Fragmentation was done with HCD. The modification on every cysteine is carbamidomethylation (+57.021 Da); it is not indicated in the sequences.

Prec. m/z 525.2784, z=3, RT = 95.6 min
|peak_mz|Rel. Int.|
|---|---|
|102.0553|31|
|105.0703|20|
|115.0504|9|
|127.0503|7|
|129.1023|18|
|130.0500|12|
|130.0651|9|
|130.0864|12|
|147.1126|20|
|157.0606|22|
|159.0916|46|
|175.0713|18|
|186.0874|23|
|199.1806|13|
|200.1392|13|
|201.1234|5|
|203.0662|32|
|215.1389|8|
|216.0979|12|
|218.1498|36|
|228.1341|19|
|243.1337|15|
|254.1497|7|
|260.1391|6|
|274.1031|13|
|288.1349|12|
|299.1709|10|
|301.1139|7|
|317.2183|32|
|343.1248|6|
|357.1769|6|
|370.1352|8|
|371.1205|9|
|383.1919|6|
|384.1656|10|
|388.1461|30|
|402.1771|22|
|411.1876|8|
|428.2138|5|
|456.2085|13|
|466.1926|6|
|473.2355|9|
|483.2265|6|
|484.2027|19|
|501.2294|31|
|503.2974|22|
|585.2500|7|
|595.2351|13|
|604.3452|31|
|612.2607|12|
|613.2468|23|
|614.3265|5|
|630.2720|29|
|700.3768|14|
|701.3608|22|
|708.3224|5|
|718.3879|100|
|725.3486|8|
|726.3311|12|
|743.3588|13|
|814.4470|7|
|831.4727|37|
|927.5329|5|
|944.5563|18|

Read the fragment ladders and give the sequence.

Charge 3+ and m/z 525.2784 put the neutral mass of the precursor at 1572.813 Da.

y series, reading in from the C-terminus, initial value water plus a proton (19.018):
y1 147.1126: +128.0948 = K
y2 218.1498: +71.0372 = A
y3 317.2183: +99.0685 = V
y4 503.2974: +186.0791 = W
y5 604.3452: +101.0478 = T
y6 718.3879: +114.0427 = N
y7 831.4727: +113.0848 = L/I
y8 944.5563: +113.0836 = L/I
MH+ minus the last y ion: 629.26 = a gap, not read here

b series from the N-terminal end, starting value H+ (1.007):
b2 203.0662: +202.0589 = a gap consistent with A + M, or D + S
b3 274.1031: +71.0369 = A
b4 388.1461: +114.0430 = N
b5 501.2294: +113.0833 = L/I
b6 630.2720: +129.0426 = E
b7 743.3588: +113.0868 = L/I

Sequence with mass gaps: (202.0589 Da)ANLELLNTWVAK. L is written for L/I.

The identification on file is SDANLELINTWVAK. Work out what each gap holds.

SD accounts for the 202.0589 gap (calc. 202.059).
Peptide mass: 1572.815 Da (calculated).

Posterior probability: 99%
What each peak is: 718.3879 (y6+), 159.0916 (imm(W)), 831.4727 (y7+), 218.1498 (y2+), 317.2183 (y3+), 203.0662 (b2+), 604.3452 (y5+), 501.2294 (b5+), 102.0553 (imm(E)), 388.1461 (b4+), 630.2720 (b6+), 186.0874 (int AN), 613.2468 (b6-NH3+), 402.1771 (int NTW), 503.2974 (y4+), 701.3608 (y6-NH3+), 147.1126 (y1+), 484.2027 (b5-NH3+), 228.1341 (int NL), 944.5563 (y8+), 175.0713 (a2+), 129.1023 (y1-H2O+), 243.1337 (int LE), 700.3768 (y6-H2O+), 274.1031 (b3+), 200.1392 (y2-H2O+), 743.3588 (b7+), 726.3311 (b7-NH3+), 130.0864 (y1-NH3+), 216.0979 (int NT), 612.2607 (b6-H2O+), 288.1349 (int TW), 299.1709 (int ANL), 384.1656 (int NTW-H2O), 473.2355 (a5+), 371.1205 (b4-NH3+), 215.1389 (int LE-CO), 725.3486 (b7-H2O+), 370.1352 (b4-H2O+), 301.1139 (int DAN), 814.4470 (y7-NH3+), 357.1769 (int NLE), 260.1391 (int TW-CO), 927.5329 (y8-NH3+), 201.1234 (y2-NH3+), 428.2138 (int ANLE)